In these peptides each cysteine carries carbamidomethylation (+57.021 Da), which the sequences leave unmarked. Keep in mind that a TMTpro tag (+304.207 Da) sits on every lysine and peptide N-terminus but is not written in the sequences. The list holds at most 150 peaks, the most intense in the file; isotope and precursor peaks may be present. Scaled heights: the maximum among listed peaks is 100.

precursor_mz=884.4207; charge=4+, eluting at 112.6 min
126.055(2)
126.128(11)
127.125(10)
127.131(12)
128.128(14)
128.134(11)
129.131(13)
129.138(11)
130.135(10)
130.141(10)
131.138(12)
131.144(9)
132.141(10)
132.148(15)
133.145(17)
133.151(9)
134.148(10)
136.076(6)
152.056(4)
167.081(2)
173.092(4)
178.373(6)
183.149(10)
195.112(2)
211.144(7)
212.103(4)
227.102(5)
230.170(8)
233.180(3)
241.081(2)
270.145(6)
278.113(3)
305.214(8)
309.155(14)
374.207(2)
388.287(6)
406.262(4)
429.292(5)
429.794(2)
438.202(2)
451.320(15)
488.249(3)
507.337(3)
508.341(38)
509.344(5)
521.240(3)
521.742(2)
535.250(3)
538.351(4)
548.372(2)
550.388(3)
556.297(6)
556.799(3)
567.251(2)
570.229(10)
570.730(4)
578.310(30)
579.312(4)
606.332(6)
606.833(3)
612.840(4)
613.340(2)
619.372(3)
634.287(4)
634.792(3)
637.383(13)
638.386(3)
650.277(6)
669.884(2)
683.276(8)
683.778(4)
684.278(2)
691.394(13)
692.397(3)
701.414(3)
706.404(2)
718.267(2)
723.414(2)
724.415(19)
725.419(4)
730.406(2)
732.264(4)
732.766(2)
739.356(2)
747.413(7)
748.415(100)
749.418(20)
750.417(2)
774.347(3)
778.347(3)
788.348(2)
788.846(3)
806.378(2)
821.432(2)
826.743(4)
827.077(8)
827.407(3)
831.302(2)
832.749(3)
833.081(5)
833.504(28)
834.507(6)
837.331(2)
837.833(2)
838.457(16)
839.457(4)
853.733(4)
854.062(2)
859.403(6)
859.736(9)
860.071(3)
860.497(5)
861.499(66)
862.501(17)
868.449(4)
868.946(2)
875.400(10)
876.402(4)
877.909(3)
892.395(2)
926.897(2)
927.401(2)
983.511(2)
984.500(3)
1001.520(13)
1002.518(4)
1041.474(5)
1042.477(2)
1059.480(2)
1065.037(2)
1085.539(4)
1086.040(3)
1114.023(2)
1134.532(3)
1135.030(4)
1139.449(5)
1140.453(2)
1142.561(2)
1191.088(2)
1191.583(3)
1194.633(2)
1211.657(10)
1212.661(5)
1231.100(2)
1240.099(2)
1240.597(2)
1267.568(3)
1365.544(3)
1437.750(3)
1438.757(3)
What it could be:
1. TGDLGIPPNPEDRS[+79.9663]PS[+79.9663]PEPIYNSEGK (confident)
Mods: phosphorylation on S14 and phosphorylation on S16; Formula: C135[13C]14H236N34[15N]4O56P2; Explained intensity: 72%; Cleavages seen: 13 of 25; Observed mass: 3533.654 Da; Order not fixed by the main ion series: G2-D3, P7-S16, P17-E18, P19-I20
Ions assigned:
451.320 y(1)
508.341 y(2)
637.383 y(3)
724.415 y(4)
838.457 y(5)
1001.520 y(6)
1211.657 y(8)
606.332 y(8)(2+)
1437.750 y(10)
406.262 b(1)
578.310 b(3)
691.394 b(4)
748.415 b(5)
861.499 b(6)
1267.568 b(20)(2+)
619.372 y(3)-H2O
706.404 y(4)-H2O
821.432 y(5)-NH3
983.511 y(6)-H2O
984.500 y(6)-NH3
1194.633 y(8)-NH3
1134.532 y(17)-H3PO4(2+)
730.406 b(5)-H2O
868.449 b(14)-H3PO4(2+)
833.504 a(6)
183.149 IP-CO internal
195.112 PP internal
211.144 IP internal
212.103 PN internal
227.102 PE internal
278.113 YN internal
309.155 PPN internal
374.207 PIY internal
488.249 PIYN internal
535.250 PPNPE internal
650.277 PPNPED internal
136.076 immonium Y
305.214 whole tag
126.128 reporter
127.125 reporter
127.131 reporter
128.128 reporter
128.134 reporter
129.131 reporter
129.138 reporter
130.135 reporter
130.141 reporter
131.138 reporter
131.144 reporter
132.141 reporter
132.148 reporter
133.145 reporter
133.151 reporter
134.148 reporter
509.344 y(2) isotope
579.312 b(3) isotope
606.833 y(8)(2+) isotope
638.386 y(3) isotope
692.397 b(4) isotope
725.419 y(4) isotope
749.418 b(5) isotope
750.417 b(5) 2nd isotope
834.507 a(6) isotope
839.457 y(5) isotope
862.501 b(6) isotope
868.946 b(14)-H3PO4(2+) isotope
1002.518 y(6) isotope
1135.030 y(17)-H3PO4(2+) isotope
1212.661 y(8) isotope
1438.757 y(10) isotope

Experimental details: The sample was sourced from Mus musculus. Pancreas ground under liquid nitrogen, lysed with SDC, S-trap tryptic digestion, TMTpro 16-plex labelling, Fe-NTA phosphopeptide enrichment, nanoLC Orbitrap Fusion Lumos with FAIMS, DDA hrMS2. Digested with trypsin. The spectra come from Orbitrap Fusion Lumos, and fragmentation was by HCD.